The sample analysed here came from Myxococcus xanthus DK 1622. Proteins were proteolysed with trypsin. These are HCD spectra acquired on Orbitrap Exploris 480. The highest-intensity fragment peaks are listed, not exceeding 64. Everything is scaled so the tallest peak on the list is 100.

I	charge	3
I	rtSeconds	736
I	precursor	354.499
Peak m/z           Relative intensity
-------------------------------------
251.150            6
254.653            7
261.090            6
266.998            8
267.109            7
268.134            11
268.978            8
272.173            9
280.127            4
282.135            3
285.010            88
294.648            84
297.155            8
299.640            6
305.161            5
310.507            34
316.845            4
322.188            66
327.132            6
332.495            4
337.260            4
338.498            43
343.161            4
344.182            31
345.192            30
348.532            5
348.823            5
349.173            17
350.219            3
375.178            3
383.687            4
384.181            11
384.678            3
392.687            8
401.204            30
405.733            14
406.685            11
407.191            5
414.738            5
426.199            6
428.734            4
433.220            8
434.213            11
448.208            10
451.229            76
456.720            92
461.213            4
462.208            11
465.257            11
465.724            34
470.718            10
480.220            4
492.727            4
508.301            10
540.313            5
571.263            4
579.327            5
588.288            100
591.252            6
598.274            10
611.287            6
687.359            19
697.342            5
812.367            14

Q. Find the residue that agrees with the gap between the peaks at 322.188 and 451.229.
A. The difference is 129.041, which corresponds to glutamate (E), residue mass 129.043.

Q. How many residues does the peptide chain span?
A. Its length is 8 residues.

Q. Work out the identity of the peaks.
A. {"b2+": 261.090, "int HE": 267.109, "y4++": 294.648, "y2-NH3+": 305.161, "y2+": 322.188, "int ENV": 343.161, "y5++": 344.182, "parent-NH3+++": 348.823, "y6-NH3++": 392.687, "y6++": 401.204, "y3-H2O+": 433.220, "y3+": 451.229, "y7-H2O++": 456.720, "y7++": 465.724, "int ENVH": 480.220, "y4-NH3+": 571.263, "y4+": 588.288, "y5+": 687.359}

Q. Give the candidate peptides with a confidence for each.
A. MENVHEFR - 0.99

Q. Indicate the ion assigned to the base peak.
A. The peak at m/z 588.288 is assigned to y4+, which represents the last 4 residues (HEFR), charge 1+.

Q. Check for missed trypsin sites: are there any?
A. It has none.

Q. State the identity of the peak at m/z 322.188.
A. Peak m/z 322.188 -> y2+: the last 2 residues (FR), charge 1+.